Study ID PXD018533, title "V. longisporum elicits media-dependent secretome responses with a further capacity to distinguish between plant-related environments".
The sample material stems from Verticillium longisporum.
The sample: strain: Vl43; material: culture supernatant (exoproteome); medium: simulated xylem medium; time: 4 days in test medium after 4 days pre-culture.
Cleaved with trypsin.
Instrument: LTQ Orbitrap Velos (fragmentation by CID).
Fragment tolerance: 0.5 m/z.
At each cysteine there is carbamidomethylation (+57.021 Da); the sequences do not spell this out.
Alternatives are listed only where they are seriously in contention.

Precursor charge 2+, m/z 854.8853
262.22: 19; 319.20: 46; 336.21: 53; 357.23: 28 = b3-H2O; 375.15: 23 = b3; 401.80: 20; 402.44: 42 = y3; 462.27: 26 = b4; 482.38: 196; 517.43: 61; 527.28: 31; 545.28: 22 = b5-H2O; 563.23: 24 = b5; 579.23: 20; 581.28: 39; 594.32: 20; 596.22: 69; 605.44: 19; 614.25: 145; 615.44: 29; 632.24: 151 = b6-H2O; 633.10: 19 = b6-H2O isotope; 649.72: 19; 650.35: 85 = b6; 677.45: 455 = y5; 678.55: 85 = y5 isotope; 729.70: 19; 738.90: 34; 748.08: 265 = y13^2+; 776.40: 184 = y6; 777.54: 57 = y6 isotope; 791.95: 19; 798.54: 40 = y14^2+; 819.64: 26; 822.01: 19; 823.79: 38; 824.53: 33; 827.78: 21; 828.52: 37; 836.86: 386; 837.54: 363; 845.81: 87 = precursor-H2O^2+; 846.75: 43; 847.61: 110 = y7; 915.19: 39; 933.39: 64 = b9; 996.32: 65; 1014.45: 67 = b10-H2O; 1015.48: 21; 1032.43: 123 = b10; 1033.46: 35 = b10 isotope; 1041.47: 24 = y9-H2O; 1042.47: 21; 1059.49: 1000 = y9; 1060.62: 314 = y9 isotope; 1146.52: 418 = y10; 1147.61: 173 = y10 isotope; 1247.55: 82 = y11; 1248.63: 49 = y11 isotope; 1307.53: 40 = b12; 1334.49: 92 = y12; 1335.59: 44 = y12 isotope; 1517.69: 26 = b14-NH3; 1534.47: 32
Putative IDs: {"LTCSTSPDAVCDNIR": "99%"}
Modifications: only the fixed ones
Calculated monoisotopic mass: 1707.7556 Da
Backbone bonds with an ion: 10 of 14
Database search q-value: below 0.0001
Neutral mass: 1707.756 Da